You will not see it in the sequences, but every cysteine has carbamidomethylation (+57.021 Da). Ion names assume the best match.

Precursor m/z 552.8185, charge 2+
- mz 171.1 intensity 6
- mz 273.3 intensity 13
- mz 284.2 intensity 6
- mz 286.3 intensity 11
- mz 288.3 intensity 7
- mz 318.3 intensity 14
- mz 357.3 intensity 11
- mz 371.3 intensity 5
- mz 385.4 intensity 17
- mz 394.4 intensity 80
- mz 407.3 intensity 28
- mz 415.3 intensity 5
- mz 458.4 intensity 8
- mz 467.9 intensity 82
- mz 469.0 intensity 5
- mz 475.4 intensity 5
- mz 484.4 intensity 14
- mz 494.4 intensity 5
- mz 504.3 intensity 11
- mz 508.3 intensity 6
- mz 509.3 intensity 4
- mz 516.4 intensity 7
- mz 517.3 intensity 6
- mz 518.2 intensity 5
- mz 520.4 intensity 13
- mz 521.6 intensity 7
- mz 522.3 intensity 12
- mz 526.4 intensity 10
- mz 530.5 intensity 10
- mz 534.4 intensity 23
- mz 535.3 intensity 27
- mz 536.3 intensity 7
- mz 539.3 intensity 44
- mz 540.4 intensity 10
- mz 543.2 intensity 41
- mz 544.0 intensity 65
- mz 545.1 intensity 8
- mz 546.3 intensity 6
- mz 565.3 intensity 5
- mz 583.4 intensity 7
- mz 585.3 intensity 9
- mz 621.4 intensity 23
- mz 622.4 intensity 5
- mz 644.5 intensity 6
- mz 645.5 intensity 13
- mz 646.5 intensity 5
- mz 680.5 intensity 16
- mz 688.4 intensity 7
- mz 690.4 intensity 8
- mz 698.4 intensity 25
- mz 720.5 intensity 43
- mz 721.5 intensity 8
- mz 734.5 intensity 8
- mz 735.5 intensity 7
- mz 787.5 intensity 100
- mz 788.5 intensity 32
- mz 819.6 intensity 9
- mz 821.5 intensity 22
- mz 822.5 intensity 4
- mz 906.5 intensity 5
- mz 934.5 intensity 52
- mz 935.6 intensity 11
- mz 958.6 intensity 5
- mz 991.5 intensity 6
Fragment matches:
m/z 407.3: y3 +FLK
m/z 522.3: y4 +D
m/z 621.4: y5 +V
m/z 720.5: y6 +V
m/z 819.6: y7 +V
m/z 934.5: y8 +D
m/z 467.9: y8++
m/z 171.1: b2 +VA
m/z 286.3: b3 +D
m/z 385.4: b4 +V
m/z 484.4: b5 +V
m/z 583.4: b6 +V
m/z 698.4: b7 +D
m/z 958.6: b9 +FL
m/z 504.3: y4-H2O
m/z 680.5: b7-H2O
m/z 357.3: a4
m/z 544.0: precursor-H2O++
m/z 622.4: y5 iso1
m/z 721.5: y6 iso1
m/z 935.6: y8 iso1
ID: VADVVVDFLK, 0.99
Mods: none
Molecular formula: C52H85N11O15
Calculated monoisotopic mass: 1103.6227 Da
Mass error: -0.2 ppm
Bonds covered: 7 of 9
Residues the ladder does not order: V1-A2, F8-L9

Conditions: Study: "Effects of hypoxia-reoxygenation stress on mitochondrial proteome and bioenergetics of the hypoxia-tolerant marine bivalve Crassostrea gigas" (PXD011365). The sample is from Magallana gigas. Proteins were subjected to digestion with trypsin. Fragment masses are of low resolution, good to about 0.5 m/z.